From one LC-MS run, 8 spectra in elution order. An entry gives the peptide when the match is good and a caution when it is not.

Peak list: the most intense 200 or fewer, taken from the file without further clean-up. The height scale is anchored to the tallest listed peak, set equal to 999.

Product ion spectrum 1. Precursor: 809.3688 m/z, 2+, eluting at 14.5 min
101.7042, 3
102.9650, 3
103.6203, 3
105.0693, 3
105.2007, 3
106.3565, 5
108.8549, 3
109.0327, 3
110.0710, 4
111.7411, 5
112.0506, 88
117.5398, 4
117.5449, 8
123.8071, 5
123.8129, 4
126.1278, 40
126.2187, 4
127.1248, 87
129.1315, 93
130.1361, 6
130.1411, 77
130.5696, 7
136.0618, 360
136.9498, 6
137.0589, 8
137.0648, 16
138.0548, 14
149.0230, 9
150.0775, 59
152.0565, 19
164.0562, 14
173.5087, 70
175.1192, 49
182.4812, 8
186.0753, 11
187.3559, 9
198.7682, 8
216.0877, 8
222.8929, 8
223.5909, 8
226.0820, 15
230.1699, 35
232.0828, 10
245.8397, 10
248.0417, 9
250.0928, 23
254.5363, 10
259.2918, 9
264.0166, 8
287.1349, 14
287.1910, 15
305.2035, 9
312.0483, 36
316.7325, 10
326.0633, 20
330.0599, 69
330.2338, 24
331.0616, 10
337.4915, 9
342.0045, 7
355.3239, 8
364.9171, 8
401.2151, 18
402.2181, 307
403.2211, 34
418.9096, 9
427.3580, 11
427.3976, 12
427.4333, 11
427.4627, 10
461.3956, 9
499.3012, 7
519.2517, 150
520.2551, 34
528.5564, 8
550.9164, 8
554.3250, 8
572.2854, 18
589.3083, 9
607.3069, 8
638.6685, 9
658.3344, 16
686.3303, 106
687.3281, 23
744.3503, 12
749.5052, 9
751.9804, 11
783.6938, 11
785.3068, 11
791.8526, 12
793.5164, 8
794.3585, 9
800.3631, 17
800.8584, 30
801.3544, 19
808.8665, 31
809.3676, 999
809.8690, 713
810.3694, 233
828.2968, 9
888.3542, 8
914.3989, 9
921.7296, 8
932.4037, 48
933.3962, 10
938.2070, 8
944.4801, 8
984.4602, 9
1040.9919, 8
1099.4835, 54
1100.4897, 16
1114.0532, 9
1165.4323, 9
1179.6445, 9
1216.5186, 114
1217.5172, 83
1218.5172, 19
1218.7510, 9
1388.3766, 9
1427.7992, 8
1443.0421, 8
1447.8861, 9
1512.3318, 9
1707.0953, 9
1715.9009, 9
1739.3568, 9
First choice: (tmt)-GDP(ox)GNP(ox)GQDSQER - 60%
Precursor neutral mass: 1616.723 Da
Fragment annotation: 126.1278 reporter, 127.1248 reporter, 129.1315 reporter, 130.1361 reporter, 130.1411 reporter, 175.1192 y_1, 230.1699 cleaved tag, 287.1349 y_2-NH3, 287.1910 b_1, 402.2181 b_2, 403.2211 b_2 13C, 519.2517 y_4, 520.2551 y_4 13C, 572.2854 b_4, 658.3344 a_5, 686.3303 b_5, 687.3281 b_5 13C, 800.3631 parent-H2O++, 800.8584 parent-NH3++, 801.3544 parent-NH3++ 13C, 809.3676 parent++, 809.8690 parent++ 13C, 810.3694 parent++ 13C2, 914.3989 y_8-H2O, 932.4037 y_8, 984.4602 b_8, 1099.4835 b_9, 1100.4897 b_9 13C, 1216.5186 y_11, 1217.5172 y_11 13C, 1218.5172 y_11 13C2

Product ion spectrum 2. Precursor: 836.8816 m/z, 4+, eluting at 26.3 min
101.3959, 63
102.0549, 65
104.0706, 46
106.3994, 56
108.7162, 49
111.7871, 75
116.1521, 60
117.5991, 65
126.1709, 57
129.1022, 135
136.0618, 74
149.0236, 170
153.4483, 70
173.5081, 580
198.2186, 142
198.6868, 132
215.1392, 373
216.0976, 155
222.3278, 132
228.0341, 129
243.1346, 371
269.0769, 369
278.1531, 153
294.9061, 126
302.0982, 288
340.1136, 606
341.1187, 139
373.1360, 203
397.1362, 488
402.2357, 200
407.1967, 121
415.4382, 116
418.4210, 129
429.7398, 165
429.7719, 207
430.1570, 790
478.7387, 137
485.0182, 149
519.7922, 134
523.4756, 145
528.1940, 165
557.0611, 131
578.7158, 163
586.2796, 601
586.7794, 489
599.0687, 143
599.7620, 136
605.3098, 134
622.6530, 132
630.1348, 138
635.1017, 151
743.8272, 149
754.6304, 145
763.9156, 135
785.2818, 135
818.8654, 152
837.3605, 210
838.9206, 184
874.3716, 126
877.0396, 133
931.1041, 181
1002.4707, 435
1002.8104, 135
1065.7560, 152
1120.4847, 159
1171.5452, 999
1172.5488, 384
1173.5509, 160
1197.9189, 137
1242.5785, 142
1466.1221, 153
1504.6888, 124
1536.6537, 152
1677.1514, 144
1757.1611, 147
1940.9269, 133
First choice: no confident match
Precursor neutral mass: 3343.497 Da

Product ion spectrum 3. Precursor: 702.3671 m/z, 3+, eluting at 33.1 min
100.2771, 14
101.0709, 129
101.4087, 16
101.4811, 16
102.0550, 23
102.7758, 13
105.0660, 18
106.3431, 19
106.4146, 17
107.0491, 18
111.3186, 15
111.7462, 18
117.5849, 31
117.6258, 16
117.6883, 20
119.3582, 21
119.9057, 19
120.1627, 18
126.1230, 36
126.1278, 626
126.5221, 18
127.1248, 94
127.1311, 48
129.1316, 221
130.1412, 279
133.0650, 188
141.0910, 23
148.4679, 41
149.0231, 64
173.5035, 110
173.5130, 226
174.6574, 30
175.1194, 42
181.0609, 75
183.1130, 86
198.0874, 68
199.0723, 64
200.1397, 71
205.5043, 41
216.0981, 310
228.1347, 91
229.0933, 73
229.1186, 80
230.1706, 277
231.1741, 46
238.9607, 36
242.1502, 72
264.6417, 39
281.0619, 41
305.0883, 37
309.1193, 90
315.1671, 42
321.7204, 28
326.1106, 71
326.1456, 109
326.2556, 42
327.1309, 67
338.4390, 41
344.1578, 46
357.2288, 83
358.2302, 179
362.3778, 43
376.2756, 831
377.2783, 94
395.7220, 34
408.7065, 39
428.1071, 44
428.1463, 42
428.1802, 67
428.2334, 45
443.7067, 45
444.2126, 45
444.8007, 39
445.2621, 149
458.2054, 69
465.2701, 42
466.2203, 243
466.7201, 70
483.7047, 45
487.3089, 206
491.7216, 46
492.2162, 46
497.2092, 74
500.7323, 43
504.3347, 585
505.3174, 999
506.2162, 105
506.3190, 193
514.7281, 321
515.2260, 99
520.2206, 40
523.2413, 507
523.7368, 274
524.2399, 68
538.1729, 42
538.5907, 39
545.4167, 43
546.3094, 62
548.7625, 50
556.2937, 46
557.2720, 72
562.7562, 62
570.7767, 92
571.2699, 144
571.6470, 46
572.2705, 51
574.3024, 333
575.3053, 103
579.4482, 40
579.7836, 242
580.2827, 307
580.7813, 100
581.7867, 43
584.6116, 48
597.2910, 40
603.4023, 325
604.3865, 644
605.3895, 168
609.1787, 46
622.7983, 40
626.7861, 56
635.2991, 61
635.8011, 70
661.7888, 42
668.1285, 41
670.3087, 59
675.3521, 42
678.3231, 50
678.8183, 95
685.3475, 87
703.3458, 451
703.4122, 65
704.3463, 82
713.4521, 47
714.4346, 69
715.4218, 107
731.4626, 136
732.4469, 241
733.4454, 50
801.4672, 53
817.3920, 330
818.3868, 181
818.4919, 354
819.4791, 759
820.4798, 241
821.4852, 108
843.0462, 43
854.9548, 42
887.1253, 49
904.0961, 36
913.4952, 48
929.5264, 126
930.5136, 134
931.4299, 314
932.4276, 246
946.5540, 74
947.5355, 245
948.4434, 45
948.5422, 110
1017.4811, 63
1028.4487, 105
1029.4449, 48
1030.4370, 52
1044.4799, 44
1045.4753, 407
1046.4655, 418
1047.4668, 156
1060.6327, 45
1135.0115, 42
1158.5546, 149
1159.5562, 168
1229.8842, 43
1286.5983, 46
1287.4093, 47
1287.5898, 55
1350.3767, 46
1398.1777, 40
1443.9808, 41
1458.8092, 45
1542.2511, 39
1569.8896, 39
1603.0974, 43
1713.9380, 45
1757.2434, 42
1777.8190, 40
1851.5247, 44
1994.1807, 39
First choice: (tmt)-QSEENNNLQSQVQ(deam)K(tmt) - 70%; (tmt)-QSEENNNLQSQ(deam)VQK(tmt) - 20%; (tmt)-QSEENNNLQ(deam)SQVQK(tmt) - 10%
Too few site-determining ions to place the modification firmly.
Precursor neutral mass: 2104.079 Da
Fragment annotation, taking the likeliest candidate: 101.0709 imm Q, 102.0550 imm E, 126.1230 reporter, 126.1278 reporter, 127.1248 reporter, 127.1311 reporter, 129.1316 reporter, 130.1412 reporter, 198.0874 int. QS-H2O, 200.1397 int. NL-CO, 216.0981 int. QS, 228.1347 int. NL, 229.0933 int. NN, 229.1186 int. VQ(deam), 230.1706 cleaved tag, 231.1741 cleaved tag 13C, 242.1502 int. LQ, 315.1671 int. SQV, 326.1456 int. QSQ-H2O, 344.1578 int. QSQ, 358.2302 b_1, 376.2756 y_1, 377.2783 y_1 13C, 428.2334 b_2-NH3, 445.2621 b_2, 465.2701 y_6-H2O++, 487.3089 y_2-H2O, 505.3174 y_2, 506.3190 y_2 13C, 546.3094 a_3, 556.2937 b_3-H2O, 557.2720 b_3-NH3, 574.3024 b_3, 575.3053 b_3 13C, 604.3865 y_3, 605.3895 y_3 13C, 714.4346 y_4-H2O, 715.4218 y_4-NH3, 732.4469 y_4, 733.4454 y_4 13C, 801.4672 y_5-H2O, 817.3920 b_5, 819.4791 y_5, 820.4798 y_5 13C, 821.4852 y_5 13C2, 929.5264 y_6-H2O, 930.5136 y_6-NH3, 931.4299 b_6, 932.4276 b_6 13C, 947.5355 y_6, 948.5422 y_6 13C, 1017.4811 a_7, 1028.4487 b_7-NH3, 1029.4449 b_7-NH3 13C, 1045.4753 b_7, 1060.6327 y_7, 1158.5546 b_8, 1159.5562 b_8 13C, 1286.5983 b_9

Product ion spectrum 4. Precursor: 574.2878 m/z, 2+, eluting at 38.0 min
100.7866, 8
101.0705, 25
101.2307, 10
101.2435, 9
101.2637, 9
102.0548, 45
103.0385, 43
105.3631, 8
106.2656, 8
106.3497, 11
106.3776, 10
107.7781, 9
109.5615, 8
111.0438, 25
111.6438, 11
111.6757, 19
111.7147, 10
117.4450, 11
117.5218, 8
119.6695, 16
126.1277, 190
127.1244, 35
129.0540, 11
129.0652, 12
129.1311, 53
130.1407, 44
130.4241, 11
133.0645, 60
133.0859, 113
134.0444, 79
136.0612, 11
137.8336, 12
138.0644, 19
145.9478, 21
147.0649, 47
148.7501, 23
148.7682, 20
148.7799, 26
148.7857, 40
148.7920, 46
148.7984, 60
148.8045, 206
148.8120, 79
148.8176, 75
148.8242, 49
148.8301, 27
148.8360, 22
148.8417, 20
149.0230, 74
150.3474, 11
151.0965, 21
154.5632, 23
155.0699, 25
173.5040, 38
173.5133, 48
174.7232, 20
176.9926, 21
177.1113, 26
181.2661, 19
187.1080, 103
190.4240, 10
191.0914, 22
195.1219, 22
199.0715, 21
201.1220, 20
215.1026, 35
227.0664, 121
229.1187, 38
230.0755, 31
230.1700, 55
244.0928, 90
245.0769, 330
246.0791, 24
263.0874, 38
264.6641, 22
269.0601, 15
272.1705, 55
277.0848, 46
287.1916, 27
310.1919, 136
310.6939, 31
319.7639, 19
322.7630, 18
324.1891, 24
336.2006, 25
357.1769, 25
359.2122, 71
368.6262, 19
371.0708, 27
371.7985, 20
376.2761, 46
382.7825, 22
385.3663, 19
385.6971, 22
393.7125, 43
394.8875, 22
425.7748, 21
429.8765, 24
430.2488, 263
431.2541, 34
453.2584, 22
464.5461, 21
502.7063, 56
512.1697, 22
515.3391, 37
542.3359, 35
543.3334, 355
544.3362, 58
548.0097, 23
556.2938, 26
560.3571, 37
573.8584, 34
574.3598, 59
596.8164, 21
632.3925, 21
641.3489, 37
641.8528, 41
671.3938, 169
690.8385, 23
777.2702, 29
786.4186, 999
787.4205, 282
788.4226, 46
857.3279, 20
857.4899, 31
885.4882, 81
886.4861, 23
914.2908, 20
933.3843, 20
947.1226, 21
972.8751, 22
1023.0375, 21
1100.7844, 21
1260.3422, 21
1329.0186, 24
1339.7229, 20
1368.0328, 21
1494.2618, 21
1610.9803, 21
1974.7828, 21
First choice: (tmt)-EALQDVED - 99%
Precursor neutral mass: 1146.561 Da
Fragment annotation: 101.0705 imm Q, 102.0548 imm E, 126.1277 reporter, 127.1244 reporter, 129.1311 reporter, 130.1407 reporter, 134.0444 y_1, 187.1080 int. DV-CO, 201.1220 int. VE-CO, 215.1026 int. DV, 229.1187 int. VE, 230.1700 cleaved tag, 244.0928 int. QD, 245.0769 y_2-H2O, 246.0791 y_2-H2O 13C, 263.0874 y_2, 357.1769 int. LQD, 359.2122 b_1, 430.2488 b_2, 431.2541 b_2 13C, 515.3391 a_3, 543.3334 b_3, 544.3362 b_3 13C, 671.3938 b_4, 786.4186 b_5, 787.4205 b_5 13C, 788.4226 b_5 13C2, 857.4899 a_6, 885.4882 b_6, 886.4861 b_6 13C

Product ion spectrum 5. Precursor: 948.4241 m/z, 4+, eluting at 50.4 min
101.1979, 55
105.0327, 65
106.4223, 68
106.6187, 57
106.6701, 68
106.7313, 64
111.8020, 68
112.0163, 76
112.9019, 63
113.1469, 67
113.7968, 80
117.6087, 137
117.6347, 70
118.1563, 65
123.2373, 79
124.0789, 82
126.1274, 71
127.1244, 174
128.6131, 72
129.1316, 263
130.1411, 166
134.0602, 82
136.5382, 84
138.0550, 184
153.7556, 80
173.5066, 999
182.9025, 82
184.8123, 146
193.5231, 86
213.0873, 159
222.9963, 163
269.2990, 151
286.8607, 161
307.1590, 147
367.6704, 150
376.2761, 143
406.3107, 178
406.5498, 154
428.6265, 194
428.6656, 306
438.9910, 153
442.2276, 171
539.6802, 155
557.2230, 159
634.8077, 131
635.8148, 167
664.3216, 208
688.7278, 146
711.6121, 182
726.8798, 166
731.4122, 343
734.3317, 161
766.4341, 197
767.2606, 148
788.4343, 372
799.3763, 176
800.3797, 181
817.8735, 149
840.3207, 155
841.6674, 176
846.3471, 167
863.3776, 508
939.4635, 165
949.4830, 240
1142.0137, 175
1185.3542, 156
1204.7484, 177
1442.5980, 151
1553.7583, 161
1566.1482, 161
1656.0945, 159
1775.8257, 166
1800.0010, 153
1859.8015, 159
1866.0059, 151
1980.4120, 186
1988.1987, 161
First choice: (tmt)-GGGDM(ox)AEPSEAGDAPPDDGPPGELGPDGPDGPEEK(tmt) - 60%
Precursor neutral mass: 3789.667 Da
Fragment annotation: 126.1274 reporter, 127.1244 reporter, 129.1316 reporter, 130.1411 reporter, 376.2761 y_1, 731.4122 y_4, 734.3317 b_6, 788.4343 y_5, 799.3763 b_7-CH4SO, 800.3797 b_7-CH4SO 13C, 863.3776 b_7

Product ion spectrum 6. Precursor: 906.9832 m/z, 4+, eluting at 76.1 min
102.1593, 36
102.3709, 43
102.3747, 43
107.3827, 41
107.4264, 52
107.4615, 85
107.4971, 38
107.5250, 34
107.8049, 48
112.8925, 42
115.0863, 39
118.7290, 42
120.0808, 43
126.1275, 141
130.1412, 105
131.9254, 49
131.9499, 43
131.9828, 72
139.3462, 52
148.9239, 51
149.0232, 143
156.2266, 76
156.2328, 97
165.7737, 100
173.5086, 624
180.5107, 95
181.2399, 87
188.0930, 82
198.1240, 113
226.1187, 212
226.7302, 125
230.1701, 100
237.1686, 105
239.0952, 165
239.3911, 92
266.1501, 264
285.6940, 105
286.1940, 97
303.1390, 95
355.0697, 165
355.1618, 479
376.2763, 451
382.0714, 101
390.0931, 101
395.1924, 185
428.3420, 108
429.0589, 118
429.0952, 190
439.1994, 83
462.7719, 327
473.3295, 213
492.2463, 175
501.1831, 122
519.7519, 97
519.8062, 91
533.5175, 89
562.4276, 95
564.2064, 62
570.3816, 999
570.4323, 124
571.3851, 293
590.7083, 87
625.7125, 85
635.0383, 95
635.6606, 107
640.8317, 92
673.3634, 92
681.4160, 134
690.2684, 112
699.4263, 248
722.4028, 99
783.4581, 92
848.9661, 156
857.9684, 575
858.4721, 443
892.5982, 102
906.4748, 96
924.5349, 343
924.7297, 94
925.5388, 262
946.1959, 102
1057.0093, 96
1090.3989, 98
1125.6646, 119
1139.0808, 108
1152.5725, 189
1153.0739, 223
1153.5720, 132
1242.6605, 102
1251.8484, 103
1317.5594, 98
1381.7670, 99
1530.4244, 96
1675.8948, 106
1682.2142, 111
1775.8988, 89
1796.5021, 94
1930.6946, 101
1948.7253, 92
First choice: (tmt)-NLEELEEK(tmt)STT(ph)PPPAEPVSLPQEPPK(tmt) at M+1 - 40%; (tmt)-NLEELEEK(tmt)S(ph)TTPPPAEPVSLPQEPPK(tmt) at M+1 - 30%; (tmt)-NLEELEEK(tmt)ST(ph)TPPPAEPVSLPQEPPK(tmt) at M+1 - 15%
Too few site-determining ions to place the modification firmly.
Precursor neutral mass: 3623.904 Da (M+1 peak)
Fragment annotation, taking the likeliest candidate: 126.1275 reporter, 130.1412 reporter, 230.1701 cleaved tag, 237.1686 y_2++, 266.1501 int. PPA, 285.6940 y_3++, 286.1940 y_3++ 13C, 355.1618 int. PQE, 376.2763 y_1, 395.1924 int. PPAE, 462.7719 y_6++, 473.3295 y_2, 492.2463 int. PPPAE, 570.3816 y_3, 571.3851 y_3 13C, 681.4160 y_4-H2O, 699.4263 y_4, 722.4028 b_8++, 924.5349 y_6, 925.5388 y_6 13C, 1152.5725 b_16++, 1153.0739 b_16++ 13C, 1153.5720 b_16++ 13C2

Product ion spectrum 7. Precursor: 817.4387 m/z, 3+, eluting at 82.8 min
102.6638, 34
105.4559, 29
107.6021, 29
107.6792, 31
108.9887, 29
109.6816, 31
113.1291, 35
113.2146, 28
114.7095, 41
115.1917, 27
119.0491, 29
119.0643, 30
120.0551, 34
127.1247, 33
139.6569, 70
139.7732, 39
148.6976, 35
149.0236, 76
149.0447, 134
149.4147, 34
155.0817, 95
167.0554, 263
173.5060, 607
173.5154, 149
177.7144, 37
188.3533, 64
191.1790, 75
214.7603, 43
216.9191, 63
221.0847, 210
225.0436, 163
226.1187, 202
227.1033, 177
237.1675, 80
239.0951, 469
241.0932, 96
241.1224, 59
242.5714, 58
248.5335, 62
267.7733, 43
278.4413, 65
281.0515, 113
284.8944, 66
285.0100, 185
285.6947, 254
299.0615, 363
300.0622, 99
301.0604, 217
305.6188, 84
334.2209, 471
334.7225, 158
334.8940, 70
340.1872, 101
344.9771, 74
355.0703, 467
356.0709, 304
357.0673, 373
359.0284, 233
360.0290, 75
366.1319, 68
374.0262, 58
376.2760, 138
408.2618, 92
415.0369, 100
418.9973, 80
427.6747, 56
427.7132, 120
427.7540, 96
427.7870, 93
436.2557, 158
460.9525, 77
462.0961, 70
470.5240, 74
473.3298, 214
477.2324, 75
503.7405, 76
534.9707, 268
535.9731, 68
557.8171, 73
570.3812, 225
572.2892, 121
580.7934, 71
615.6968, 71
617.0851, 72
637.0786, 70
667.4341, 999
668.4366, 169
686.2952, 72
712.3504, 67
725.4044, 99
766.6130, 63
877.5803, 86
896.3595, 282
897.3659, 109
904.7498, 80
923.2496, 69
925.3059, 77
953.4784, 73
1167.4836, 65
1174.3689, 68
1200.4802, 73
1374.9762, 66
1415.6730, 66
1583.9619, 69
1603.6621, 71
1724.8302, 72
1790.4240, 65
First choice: (tmt)-GDTS(ph)PEPELLPGAPLPPPK(tmt) - 65%
Precursor neutral mass: 2449.294 Da
Fragment annotation: 127.1247 reporter, 226.1187 int. PGA, 237.1675 y_2++, 285.6947 y_3++, 334.2209 y_4++, 334.7225 y_4++ 13C, 340.1872 int. PEL, 376.2760 y_1, 436.2557 int. PGAPL, 473.3298 y_2, 570.3812 y_3, 572.2892 b_4-H3PO4, 667.4341 y_4, 668.4366 y_4 13C, 896.3595 b_6, 897.3659 b_6 13C

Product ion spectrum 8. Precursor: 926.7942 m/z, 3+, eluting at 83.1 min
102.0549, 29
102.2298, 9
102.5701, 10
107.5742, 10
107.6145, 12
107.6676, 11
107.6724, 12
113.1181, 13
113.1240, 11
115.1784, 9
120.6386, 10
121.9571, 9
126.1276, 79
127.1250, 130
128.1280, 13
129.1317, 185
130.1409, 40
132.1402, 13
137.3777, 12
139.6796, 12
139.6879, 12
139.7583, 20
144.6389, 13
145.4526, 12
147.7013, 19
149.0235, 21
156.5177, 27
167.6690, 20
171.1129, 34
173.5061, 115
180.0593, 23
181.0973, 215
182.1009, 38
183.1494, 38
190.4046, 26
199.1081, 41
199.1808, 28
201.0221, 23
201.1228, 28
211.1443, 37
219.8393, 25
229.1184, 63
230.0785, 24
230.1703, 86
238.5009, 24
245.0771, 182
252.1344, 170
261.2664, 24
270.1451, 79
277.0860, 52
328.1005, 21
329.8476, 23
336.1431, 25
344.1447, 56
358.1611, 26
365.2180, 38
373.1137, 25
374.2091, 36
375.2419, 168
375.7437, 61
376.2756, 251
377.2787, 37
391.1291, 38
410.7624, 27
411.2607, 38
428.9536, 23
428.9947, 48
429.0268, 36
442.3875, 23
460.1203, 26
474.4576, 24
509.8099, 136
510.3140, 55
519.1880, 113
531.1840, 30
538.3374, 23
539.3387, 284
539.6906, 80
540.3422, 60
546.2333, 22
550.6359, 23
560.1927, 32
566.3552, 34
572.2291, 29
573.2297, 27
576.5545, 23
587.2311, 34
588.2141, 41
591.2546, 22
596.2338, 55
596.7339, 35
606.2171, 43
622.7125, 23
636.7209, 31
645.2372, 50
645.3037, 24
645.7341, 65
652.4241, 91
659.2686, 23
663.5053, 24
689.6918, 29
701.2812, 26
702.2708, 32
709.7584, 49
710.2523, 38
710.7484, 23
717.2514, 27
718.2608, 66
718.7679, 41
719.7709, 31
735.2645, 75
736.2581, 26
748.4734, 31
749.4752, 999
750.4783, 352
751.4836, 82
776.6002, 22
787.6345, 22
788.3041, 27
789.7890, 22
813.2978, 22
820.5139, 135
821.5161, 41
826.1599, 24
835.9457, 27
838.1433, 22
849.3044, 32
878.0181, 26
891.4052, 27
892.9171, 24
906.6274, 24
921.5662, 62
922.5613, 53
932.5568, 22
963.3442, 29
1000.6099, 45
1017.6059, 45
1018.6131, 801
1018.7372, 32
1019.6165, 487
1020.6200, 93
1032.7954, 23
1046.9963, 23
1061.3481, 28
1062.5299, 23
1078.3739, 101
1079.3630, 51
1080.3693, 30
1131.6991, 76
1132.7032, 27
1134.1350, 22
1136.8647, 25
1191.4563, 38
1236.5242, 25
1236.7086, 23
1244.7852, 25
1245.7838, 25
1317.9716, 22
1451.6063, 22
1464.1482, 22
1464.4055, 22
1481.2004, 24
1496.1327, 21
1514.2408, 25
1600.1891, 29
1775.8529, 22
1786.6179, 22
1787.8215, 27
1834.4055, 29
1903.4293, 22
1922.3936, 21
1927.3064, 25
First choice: M(ox)ENQSENNDIDEVIIPTAPLYK(tmt) - 99%
Precursor neutral mass: 2777.361 Da
Fragment annotation: 102.0549 imm E, 126.1276 reporter, 127.1250 reporter, 128.1280 reporter, 129.1317 reporter, 130.1409 reporter, 171.1129 int. PT-CO, 181.0973 int. PT-H2O, 182.1009 int. PT-H2O 13C, 183.1494 int. IP-CO, 199.1081 int. PT, 201.1228 int. DI-CO, 211.1443 int. IP, 229.1184 int. DI, 230.0785 int. ND, 230.1703 cleaved tag, 245.0771 int. DE, 252.1344 int. PTA-H2O, 270.1451 int. PTA, 277.0860 b_2, 344.1447 int. DID, 358.1611 int. IDE, 373.1137 b_3-H2O, 374.2091 int. PLY, 375.2419 y_4++, 375.7437 y_4++ 13C, 376.2756 y_1, 377.2787 y_1 13C, 391.1291 b_3, 410.7624 y_5++, 509.8099 y_7++, 510.3140 y_7++ 13C, 519.1880 b_4, 539.3387 y_2, 540.3422 y_2 13C, 566.3552 y_8++, 588.2141 b_5-H2O, 606.2171 b_5, 652.4241 y_3, 717.2514 b_6-H2O, 735.2645 b_6, 749.4752 y_4, 750.4783 y_4 13C, 751.4836 y_4 13C2, 820.5139 y_5, 821.5161 y_5 13C, 849.3044 b_7, 921.5662 y_6, 922.5613 y_6 13C, 963.3442 b_8, 1000.6099 y_7-H2O, 1018.6131 y_7, 1019.6165 y_7 13C, 1020.6200 y_7 13C2, 1061.3481 b_9-NH3, 1078.3739 b_9, 1131.6991 y_8, 1132.7032 y_8 13C, 1191.4563 b_10, 1244.7852 y_9, 1245.7838 y_9 13C

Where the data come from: Source species: Homo sapiens. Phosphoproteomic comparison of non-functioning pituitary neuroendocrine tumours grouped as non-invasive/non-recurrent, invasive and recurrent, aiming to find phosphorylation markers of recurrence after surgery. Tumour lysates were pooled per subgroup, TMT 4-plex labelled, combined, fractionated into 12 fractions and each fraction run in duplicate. Sample details: material: pituitary tumour tissue; clinical group: non-functioning pituitary tumour; extract: TiO2 phosphopeptide enrichment; tmt channels: non-invasive/non-recurrent (126), invasive (127, 129), recurrent (130); fraction: bRPLC fraction 12. Protease for the digest: trypsin. Spectra were recorded on LTQ Orbitrap using HCD fragmentation.